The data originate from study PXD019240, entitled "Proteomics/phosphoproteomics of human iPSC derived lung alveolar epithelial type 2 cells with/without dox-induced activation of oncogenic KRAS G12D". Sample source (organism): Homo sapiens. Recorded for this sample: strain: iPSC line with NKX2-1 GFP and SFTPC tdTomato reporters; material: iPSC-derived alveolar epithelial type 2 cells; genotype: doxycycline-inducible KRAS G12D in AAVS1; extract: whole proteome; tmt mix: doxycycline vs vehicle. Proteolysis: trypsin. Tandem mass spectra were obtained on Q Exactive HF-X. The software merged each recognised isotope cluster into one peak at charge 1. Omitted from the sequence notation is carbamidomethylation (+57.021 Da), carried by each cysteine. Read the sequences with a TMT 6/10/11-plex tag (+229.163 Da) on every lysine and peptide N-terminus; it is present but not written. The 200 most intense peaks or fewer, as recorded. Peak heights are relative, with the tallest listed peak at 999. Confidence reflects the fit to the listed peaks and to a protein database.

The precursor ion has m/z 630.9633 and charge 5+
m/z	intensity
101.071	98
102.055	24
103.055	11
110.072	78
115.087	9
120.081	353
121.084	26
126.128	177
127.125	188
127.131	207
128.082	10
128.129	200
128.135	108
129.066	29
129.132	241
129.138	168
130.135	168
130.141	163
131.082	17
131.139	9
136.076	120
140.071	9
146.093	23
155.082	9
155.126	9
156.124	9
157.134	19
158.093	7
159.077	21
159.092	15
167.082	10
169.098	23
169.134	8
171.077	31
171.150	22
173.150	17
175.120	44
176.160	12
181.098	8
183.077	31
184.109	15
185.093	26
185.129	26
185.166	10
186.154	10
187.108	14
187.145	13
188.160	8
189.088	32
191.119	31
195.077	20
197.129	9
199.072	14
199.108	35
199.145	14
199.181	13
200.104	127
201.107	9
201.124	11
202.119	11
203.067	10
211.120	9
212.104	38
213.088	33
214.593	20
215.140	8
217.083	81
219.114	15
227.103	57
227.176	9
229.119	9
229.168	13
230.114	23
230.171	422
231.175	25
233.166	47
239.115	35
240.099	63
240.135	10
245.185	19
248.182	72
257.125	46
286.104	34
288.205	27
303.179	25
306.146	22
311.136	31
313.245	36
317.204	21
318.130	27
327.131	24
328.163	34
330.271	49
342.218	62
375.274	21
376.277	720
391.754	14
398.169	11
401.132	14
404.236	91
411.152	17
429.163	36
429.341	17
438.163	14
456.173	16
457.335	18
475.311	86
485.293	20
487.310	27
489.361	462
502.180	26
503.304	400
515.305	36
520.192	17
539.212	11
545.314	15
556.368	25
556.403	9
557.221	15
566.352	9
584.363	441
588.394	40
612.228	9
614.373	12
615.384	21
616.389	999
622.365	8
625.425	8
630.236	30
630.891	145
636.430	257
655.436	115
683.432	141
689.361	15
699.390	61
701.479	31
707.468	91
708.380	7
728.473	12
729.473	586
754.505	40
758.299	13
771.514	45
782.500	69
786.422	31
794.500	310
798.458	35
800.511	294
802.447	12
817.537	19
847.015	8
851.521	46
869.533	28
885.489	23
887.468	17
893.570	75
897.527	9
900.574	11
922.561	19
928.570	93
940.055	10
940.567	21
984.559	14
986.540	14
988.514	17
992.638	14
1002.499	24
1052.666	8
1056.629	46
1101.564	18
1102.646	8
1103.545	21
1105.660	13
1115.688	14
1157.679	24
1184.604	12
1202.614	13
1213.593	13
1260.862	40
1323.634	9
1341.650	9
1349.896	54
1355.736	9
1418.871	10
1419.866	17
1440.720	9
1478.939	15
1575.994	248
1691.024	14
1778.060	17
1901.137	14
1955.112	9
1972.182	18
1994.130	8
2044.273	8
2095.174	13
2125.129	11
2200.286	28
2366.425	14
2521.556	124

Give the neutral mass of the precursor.
The neutral mass is 3149.780 Da, from (m/z − 1.00728) × 5.

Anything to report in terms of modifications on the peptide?
No reportable modification.

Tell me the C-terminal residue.
That is lysine (K).

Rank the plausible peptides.
1) SSVLIAQQTDTSDPEKVVSAFLK (0.99)

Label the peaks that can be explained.
m/z 376.277: y1
m/z 489.361: y2
m/z 245.185: y2++
m/z 636.430: y3
m/z 707.468: y4
m/z 794.500: y5
m/z 893.570: y6
m/z 992.638: y7
m/z 1349.896: y8
m/z 1478.939: y9
m/z 1575.994: y10
m/z 1691.024: y11
m/z 1778.060: y12
m/z 940.055: y13++
m/z 1994.130: y14
m/z 2095.174: y15
m/z 317.204: b1
m/z 404.236: b2
m/z 503.304: b3
m/z 616.389: b4
m/z 729.473: b5
m/z 800.511: b6
m/z 928.570: b7
m/z 1056.629: b8
m/z 1157.679: b9
m/z 485.293: b3-H2O
m/z 782.500: b6-H2O
m/z 1355.736: b11-H2O
m/z 475.311: a3
m/z 588.394: a4
m/z 701.479: a5
m/z 900.574: a7
m/z 131.082: int SA-CO
m/z 157.134: int IA-CO
m/z 159.077: int SA
m/z 169.098: int SV-H2O
m/z 171.077: int TS-H2O
m/z 171.150: int VV-CO
m/z 185.093: int DP-CO
m/z 185.129: int IA
m/z 187.108: int SV
m/z 189.088: int TS
m/z 191.119: int AF-CO
m/z 199.072: int TD-H2O
m/z 199.108: int PE-CO
m/z 199.145: int VV
m/z 199.181: int LI-CO
m/z 200.104: int AQ
m/z 202.119: int QT-CO
m/z 203.067: int SD
m/z 212.104: int QT-H2O
m/z 213.088: int DP
m/z 217.083: int TD
m/z 219.114: int AF
m/z 227.103: int PE
m/z 227.176: int LI
m/z 230.114: int QT
m/z 257.125: int QQ
m/z 306.146: int SAF
m/z 318.130: int TDT
m/z 328.163: int AQQ
m/z 429.163: int SDPE
m/z 429.341: int KV-CO
m/z 457.335: int KV
m/z 487.310: int EK
m/z 556.403: int KVV
m/z 566.352: int PEK-H2O
m/z 584.363: int PEK
m/z 683.432: int PEKV
m/z 699.390: int DPEK
m/z 869.533: int PEKVVS
m/z 101.071: imm(Q)
m/z 102.055: imm(E)
m/z 120.081: imm(F)
m/z 230.171: intact tag
m/z 126.128: reporter
m/z 127.125: reporter
m/z 127.131: reporter
m/z 128.129: reporter
m/z 128.135: reporter
m/z 129.132: reporter
m/z 129.138: reporter
m/z 130.135: reporter
m/z 130.141: reporter
m/z 131.139: reporter
m/z 121.084: imm(F) M+1
m/z 201.107: int AQ M+1
m/z 231.175: intact tag M+1

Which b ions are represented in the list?
b1, b2, b3, b4, b5, b6, b7, b8 and b9.

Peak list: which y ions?
y1, y2, y3, y4, y5, y6, y7, y8, y9, y10, y11, y12, y13, y14 and y15.

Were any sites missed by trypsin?
The sequence shows 1: after K16.

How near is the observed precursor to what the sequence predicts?
Taking 630.9631 as the calculated m/z, the error equals +0.3 ppm.